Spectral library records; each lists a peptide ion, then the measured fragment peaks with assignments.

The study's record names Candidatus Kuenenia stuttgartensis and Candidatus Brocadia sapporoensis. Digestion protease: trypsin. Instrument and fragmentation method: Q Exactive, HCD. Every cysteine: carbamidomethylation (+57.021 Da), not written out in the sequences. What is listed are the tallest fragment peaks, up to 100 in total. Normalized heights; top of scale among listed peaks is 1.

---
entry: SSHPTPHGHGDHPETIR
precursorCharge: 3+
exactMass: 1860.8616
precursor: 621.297
ions:
- {MZ: 752.4098, I: 1.000, ann: "y6"}
- {MZ: 276.1104, I: 0.704}
- {MZ: 175.1198, I: 0.635, ann: "y1"}
- {MZ: 615.3478, I: 0.610, ann: "y5"}
- {MZ: 235.1192, I: 0.589, ann: "internal HP"}
- {MZ: 294.1201, I: 0.518, ann: "b3-H2O"}
- {MZ: 312.1317, I: 0.503, ann: "b3"}
- {MZ: 676.8300, I: 0.475, ann: "y12 2+"}
- {MZ: 216.0983, I: 0.462}
- {MZ: 775.8780, I: 0.406, ann: "y14 2+"}
- {MZ: 1118.5391, I: 0.391, ann: "y10"}
- {MZ: 924.4526, I: 0.360, ann: "y8"}
- {MZ: 217.1045, I: 0.314}
- {MZ: 403.1689, I: 0.280}
- {MZ: 264.1091, I: 0.255}
- {MZ: 628.3069, I: 0.245, ann: "y11 2+"}
- {MZ: 129.1023, I: 0.234}
- {MZ: 173.1287, I: 0.227}
- {MZ: 603.2980, I: 0.222}
- {MZ: 560.2767, I: 0.212}
- {MZ: 1061.5186, I: 0.196, ann: "y9"}
- {MZ: 633.2932, I: 0.193}
- {MZ: 799.3483, I: 0.192}
- {MZ: 667.8249, I: 0.172, ann: "y12-H2O 2+"}
- {MZ: 628.7978, I: 0.171}
- {MZ: 446.2274, I: 0.168}
- {MZ: 604.2833, I: 0.166}
- {MZ: 767.3625, I: 0.161, ann: "y14-NH3 2+"}
- {MZ: 389.2547, I: 0.161, ann: "y3"}
- {MZ: 542.7524, I: 0.160}
- {MZ: 195.0871, I: 0.158, ann: "internal HG"}
- {MZ: 148.0600, I: 0.157}
- {MZ: 259.1414, I: 0.157}
- {MZ: 504.1913, I: 0.157}
- {MZ: 201.1237, I: 0.153}
- {MZ: 220.1193, I: 0.148}
- {MZ: 627.3058, I: 0.147, ann: "internal PTPHGH"}
- {MZ: 171.1135, I: 0.143, ann: "internal PT-CO"}
- {MZ: 209.0403, I: 0.139}
- {MZ: 274.1295, I: 0.139}
- {MZ: 559.7700, I: 0.138, ann: "y10 2+"}
- {MZ: 159.0912, I: 0.137}
- {MZ: 732.3486, I: 0.133}
- {MZ: 199.1082, I: 0.130, ann: "internal PT"}
- {MZ: 207.1236, I: 0.128, ann: "internal HP-CO"}
- {MZ: 718.3571, I: 0.126, ann: "y13-H2O 2+"}
- {MZ: 401.1999, I: 0.122}
- {MZ: 188.1035, I: 0.120}
- {MZ: 577.2907, I: 0.119}
- {MZ: 246.0986, I: 0.119}
- {MZ: 542.2540, I: 0.118}
- {MZ: 301.0121, I: 0.116}
- {MZ: 367.1379, I: 0.115, ann: "internal GHGD"}
- {MZ: 318.1536, I: 0.114}
- {MZ: 601.2560, I: 0.113}
- {MZ: 250.1308, I: 0.113}
- {MZ: 225.0984, I: 0.108, ann: "internal SH"}
- {MZ: 466.2679, I: 0.106}
- {MZ: 248.5177, I: 0.101}
- {MZ: 346.1527, I: 0.101}
- {MZ: 235.0829, I: 0.099}
- {MZ: 131.7530, I: 0.098}
- {MZ: 177.8989, I: 0.094}
Assignment confidence: 99%